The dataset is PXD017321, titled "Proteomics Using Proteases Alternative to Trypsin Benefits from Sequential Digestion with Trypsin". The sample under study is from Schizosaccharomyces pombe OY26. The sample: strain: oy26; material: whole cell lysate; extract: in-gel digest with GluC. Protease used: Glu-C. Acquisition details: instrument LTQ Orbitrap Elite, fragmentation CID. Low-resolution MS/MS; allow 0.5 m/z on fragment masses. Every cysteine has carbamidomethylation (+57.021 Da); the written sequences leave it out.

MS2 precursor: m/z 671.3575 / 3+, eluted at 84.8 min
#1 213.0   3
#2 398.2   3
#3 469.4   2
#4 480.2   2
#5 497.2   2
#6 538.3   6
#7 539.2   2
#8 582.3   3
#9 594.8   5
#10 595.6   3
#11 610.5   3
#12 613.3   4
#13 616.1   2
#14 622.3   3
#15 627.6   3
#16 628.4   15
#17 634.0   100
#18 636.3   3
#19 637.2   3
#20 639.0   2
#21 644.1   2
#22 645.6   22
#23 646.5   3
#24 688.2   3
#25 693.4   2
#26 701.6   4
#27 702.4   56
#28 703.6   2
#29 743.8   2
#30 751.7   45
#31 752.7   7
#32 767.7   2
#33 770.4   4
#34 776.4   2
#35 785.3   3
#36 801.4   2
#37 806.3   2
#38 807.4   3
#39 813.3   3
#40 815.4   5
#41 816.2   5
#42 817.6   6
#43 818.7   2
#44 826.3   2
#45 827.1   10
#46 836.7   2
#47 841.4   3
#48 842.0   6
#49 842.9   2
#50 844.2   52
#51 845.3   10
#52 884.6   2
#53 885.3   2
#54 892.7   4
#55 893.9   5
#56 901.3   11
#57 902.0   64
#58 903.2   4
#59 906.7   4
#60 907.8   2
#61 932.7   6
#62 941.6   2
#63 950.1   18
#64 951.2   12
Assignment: LPDGQVITIGNERFRAPE - secure
Modifications: none; Formula: C88H142N26O28; Calculated mass: 2011.0487 Da; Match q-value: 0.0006; Measured neutral mass: 2011.051 Da
Fragment assignments:
594.8,y10++
645.6,y11++
702.4,y12++
751.7,y13++
844.2,y15++
901.3,y16++
950.1,y17++
634.0,y17+++
884.6,b16++